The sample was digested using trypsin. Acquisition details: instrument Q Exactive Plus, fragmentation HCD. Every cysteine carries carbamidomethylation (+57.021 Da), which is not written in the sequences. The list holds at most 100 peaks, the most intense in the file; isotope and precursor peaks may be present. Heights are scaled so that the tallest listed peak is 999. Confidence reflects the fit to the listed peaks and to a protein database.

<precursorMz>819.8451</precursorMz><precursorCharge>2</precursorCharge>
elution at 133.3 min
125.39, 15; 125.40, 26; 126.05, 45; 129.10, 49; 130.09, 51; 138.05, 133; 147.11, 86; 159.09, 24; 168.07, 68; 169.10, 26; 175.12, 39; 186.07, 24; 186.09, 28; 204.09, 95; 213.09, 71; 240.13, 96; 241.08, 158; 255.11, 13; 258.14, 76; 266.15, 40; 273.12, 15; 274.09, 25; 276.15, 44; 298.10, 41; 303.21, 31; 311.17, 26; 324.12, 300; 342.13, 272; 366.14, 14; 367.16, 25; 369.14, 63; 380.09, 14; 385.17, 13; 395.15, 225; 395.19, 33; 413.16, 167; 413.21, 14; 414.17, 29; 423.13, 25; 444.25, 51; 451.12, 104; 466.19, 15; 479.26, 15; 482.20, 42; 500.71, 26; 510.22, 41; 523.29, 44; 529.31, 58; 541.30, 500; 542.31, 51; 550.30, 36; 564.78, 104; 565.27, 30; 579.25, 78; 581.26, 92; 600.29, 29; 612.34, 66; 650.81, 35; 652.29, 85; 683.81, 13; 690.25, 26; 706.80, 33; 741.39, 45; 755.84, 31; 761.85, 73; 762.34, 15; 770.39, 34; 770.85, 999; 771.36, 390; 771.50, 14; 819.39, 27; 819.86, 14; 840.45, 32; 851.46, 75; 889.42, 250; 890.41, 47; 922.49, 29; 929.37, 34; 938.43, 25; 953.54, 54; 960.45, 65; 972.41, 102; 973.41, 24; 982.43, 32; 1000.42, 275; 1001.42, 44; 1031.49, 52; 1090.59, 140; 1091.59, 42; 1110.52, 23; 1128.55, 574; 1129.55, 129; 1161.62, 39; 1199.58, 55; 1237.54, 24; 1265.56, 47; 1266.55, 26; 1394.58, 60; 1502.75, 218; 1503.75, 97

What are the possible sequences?
  S[+79.9663]ET[+79.9663]APAAPAAAPPAEK	99%

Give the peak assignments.
129.10 (y_1-H2O), 130.09 (y_1-NH3), 147.11 (y_1), 240.13 (int APA), 258.14 (y_2-H2O), 266.15 (int APP), 276.15 (y_2), 311.17 (int APAA), 380.09 (b_3-H3PO4), 395.19 (int PPAE), 444.25 (y_4), 451.12 (b_4-H3PO4), 479.26 (int PAAPAA), 523.29 (y_5-H2O), 541.30 (y_5), 542.31 (y_5 M+1), 612.34 (y_6), 690.25 (b_7-H3PO4), 770.85 (p-H3PO4^2), 771.36 (p-H3PO4^2 M+1), 851.46 (y_9), 922.49 (y_10), 929.37 (b_10-H3PO4), 1000.42 (b_11-H3PO4), 1001.42 (b_11-H3PO4 M+1), 1090.59 (y_12), 1091.59 (y_12 M+1), 1161.62 (y_13), 1265.56 (b_14-H3PO4), 1394.58 (b_15-H3PO4)